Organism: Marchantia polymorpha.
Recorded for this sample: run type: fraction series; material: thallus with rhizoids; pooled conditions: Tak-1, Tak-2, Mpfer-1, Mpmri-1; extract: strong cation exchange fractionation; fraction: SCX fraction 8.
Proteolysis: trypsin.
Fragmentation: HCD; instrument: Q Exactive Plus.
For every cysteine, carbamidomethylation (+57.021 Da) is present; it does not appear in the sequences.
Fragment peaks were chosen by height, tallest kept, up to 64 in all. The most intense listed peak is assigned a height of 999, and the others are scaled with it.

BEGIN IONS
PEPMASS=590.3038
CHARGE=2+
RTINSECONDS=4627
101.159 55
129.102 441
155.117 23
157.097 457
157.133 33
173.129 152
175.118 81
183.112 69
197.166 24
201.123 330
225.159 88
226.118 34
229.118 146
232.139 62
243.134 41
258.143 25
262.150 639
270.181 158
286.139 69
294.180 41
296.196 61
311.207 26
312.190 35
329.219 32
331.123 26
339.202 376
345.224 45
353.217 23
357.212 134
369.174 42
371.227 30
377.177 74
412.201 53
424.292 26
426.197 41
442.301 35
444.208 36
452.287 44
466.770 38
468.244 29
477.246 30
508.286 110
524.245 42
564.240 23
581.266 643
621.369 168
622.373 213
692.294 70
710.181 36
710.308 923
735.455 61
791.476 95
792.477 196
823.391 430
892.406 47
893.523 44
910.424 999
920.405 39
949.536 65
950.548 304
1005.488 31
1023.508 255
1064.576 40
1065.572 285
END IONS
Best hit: GVLSIEGFDSR (near certain)
Mods: none
Molecular formula: C51H82N14O18
Monoisotopic mass: 1178.5932 Da
Precursor error: -0.1 ppm
Bond coverage: 9 of 10
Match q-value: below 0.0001
Species: Marchantia polymorpha
Fragment matches: y8 (910.424), y6 (710.308), y5 (581.266), y2 (262.150), b2 (157.097), a2 (129.102), y7 (823.391), b4-18 (339.202), internal LS (201.123), y9 (1023.508), b3 (270.181), internal LS-28 (173.129), b4 (357.212), y1 (175.118), y3 (377.177), y6-18 (692.294), internal LS-18 (183.112), y7(2+) (412.201), y8-18 (892.406), b5-18 (452.287), y4 (524.245), internal IE (243.134), a4 (329.219), b10 (1005.488), y5-17 (564.240)
Another precursor seems to contribute: IDGTGIIYLGR, charge 2, m/z 589.33; its peaks: b2 (229.118), y2 (232.139), b3 (286.139), y3 (345.224), b5 (444.208), y4 (508.286), y5 (621.369), y7 (791.476), y10 (1064.576)